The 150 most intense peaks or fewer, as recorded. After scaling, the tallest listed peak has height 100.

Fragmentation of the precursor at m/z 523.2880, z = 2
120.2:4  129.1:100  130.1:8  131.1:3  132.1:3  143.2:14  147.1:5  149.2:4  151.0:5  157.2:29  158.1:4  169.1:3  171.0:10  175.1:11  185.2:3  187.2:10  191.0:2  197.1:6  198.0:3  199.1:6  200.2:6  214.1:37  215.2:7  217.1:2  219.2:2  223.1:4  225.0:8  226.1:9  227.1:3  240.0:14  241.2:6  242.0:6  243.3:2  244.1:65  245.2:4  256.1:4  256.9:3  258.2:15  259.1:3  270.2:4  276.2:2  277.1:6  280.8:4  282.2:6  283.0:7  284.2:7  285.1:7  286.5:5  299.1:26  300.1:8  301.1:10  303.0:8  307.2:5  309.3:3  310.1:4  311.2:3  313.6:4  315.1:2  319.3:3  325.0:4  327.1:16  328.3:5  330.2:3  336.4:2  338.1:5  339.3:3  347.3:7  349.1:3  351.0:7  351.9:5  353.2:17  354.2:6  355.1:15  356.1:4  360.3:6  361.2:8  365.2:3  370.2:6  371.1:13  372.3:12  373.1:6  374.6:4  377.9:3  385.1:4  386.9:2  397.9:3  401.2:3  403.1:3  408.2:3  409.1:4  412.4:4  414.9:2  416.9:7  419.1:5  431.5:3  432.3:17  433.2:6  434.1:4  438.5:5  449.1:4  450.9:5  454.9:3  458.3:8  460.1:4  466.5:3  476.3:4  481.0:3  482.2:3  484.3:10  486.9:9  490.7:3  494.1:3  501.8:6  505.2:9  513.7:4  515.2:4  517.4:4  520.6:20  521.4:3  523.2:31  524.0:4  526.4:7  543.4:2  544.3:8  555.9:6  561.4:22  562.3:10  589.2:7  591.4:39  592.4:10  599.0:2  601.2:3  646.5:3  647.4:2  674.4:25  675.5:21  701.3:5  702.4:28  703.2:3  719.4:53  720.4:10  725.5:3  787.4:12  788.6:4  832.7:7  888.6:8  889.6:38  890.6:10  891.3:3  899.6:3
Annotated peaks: 147.1 (y1 +K), 244.1 (y2 +P), 591.4 (y5 +AFE), 719.4 (y6 +Q), 889.6 (y8 +GI), 157.2 (b1 +[Carbamyl]-L), 214.1 (b2 +G), 327.1 (b3 +I), 526.4 (b5 +QA), 899.6 (b8 +FEP), 226.1 (y2-H2O), 702.4 (y6-NH3), 129.1 (a1), 299.1 (a3), 592.4 (y5 13C), 720.4 (y6 13C), 890.6 (y8 13C)
Sequences that fit:
- [Carbamyl]-LGIQAFEPK (85%)
PTMs: carbamylation on the N-terminus; Monoisotopic mass: 1044.5604 Da; Precursor error: +1.0 ppm; Explained intensity: 37%; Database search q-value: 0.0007; Protein: DNA-directed RNA polymerase subunit beta' (rpoC, A9W8N9)

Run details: The biological source of the sample is Methylorubrum extorquens PA1. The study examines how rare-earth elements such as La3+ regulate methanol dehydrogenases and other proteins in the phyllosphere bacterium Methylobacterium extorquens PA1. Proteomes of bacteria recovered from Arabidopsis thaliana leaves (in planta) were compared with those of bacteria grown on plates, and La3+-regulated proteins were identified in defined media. Digestion was done with trypsin. Fragment spectra were generated by HCD and measured on Orbitrap Fusion. Fragment masses are of low resolution, good to about 0.5 m/z.